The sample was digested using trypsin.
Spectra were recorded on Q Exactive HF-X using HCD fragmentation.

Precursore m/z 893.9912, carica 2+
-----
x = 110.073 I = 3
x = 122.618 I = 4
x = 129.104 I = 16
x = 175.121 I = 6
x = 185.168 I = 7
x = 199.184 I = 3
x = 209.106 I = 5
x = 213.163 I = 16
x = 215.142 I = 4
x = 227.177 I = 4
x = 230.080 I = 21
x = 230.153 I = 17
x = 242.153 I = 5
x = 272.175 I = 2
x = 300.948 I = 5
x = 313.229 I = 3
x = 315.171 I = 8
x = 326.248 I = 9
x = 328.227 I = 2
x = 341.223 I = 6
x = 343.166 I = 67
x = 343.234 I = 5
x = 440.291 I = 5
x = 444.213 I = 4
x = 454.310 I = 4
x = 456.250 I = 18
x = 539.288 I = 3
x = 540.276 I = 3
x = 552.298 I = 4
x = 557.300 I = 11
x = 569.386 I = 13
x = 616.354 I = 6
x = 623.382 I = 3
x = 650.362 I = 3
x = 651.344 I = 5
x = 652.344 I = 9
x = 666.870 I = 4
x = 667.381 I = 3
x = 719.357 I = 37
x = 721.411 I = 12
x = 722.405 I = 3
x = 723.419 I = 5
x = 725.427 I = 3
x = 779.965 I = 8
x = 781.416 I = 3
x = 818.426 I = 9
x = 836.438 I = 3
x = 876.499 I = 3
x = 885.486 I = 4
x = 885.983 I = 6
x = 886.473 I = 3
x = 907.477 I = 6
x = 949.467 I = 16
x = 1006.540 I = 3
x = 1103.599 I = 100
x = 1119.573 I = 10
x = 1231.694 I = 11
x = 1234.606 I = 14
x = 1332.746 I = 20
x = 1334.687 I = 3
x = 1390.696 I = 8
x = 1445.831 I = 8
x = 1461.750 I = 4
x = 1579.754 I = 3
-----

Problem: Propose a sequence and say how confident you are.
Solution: {"VLLAGVDGIMVPGGFGER": "confident, 99%"}

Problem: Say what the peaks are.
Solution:
175.12,y1
719.36,y7
818.43,y8
949.47,y9
1119.57,y11
1234.61,y12
1390.70,y14
213.16,b2
326.25,b3
454.31,b5
725.43,b8
185.17,a2
885.49,precursor-NH3++
242.15,int LAG
341.22,int LAGV
343.17,int AGVD
885.98,precursor-NH3++ M+1